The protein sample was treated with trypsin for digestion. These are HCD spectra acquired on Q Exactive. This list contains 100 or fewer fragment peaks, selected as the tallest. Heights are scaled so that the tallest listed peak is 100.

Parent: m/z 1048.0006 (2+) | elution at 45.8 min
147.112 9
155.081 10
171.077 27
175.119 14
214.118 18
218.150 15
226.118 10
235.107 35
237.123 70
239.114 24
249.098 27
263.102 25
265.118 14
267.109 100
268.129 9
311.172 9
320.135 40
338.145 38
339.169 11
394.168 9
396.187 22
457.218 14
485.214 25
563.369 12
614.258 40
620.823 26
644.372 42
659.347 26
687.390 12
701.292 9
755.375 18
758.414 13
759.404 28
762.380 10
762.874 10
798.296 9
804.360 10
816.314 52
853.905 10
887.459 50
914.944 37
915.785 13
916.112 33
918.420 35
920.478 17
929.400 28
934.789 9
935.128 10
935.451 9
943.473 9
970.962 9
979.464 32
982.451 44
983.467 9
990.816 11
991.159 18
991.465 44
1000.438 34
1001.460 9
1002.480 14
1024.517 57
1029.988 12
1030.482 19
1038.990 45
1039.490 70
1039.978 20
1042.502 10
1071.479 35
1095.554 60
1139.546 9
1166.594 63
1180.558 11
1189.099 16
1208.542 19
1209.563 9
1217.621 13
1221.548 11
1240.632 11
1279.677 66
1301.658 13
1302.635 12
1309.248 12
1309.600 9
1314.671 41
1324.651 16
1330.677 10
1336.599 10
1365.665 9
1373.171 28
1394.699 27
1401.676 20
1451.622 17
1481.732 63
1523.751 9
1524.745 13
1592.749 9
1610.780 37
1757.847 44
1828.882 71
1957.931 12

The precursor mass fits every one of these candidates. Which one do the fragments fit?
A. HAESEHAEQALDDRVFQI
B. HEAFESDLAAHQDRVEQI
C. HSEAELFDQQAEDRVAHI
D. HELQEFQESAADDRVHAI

B: HEAFESDLAAHQDRVEQI.

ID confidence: high, 99%
Fragment matches:
239.114 a2
249.098 b2-18
267.109 b2
320.135 b3-18
338.145 b3
457.218 a4
485.214 b4
614.258 b5
644.372 y5
701.292 b6
759.404 y6
804.360 b14(2+)
816.314 b7
853.905 b15(2+)
887.459 y7
914.944 y16(2+)
918.420 b16(2+)
929.400 b8
970.962 y17-17(2+)
979.464 y17(2+)
982.451 b17(2+)
1000.438 b9
1024.517 y8
1038.990 precursor-18(2+)
1039.490 precursor-17(2+)
1071.479 b10
1095.554 y9
1166.594 y10
1208.542 b11
1279.677 y11
1336.599 b12
1394.699 y12
1451.622 b13
1481.732 y13
1610.780 y14
1757.847 y15
1828.882 y16
1957.931 y17